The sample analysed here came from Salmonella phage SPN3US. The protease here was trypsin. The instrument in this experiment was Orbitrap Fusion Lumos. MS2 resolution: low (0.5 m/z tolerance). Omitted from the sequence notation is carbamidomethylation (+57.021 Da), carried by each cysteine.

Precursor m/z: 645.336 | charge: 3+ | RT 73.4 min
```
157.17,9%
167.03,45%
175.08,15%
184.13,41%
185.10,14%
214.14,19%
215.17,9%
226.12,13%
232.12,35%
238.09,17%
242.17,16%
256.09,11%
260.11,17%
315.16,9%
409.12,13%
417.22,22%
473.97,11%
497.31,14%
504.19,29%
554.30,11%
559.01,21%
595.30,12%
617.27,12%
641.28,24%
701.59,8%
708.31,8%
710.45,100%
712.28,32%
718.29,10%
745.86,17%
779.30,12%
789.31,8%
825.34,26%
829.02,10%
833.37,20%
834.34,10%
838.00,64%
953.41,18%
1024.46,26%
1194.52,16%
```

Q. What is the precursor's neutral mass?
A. Taking the proton mass 1.00728 off the m/z and then multiplying by 3 gives 1932.986 Da.

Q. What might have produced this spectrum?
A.
#1 QMPSAPQGLAQLASHIER (prob. 99%)

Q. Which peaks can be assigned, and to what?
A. 175.08 [y1], 232.12 [a2], 260.11 [b2], 417.22 [y3], 473.97 [y13+++], 504.19 [y9-NH3++ or y9-H2O++], 554.30 [y4], 559.01 [y16+++], 641.28 [y5], 701.59 [y13-H2O++], 710.45 [y13++], 712.28 [y6], 745.86 [y14++], 779.30 [b8-H2O], 789.31 [y15++], 825.34 [y7], 829.02 [y16-H2O++], 838.00 [y16++], 953.41 [y8], 1024.46 [y9], 1194.52 [y11]

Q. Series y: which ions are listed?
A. y1, y3, y4, y5, y6, y7, y8, y9, y11, y13, y14, y15 and y16.

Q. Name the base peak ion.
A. The peak at m/z 710.45 is the ion y13++, which here means the last 13 residues (PQGLAQLASHIER), charge 2+.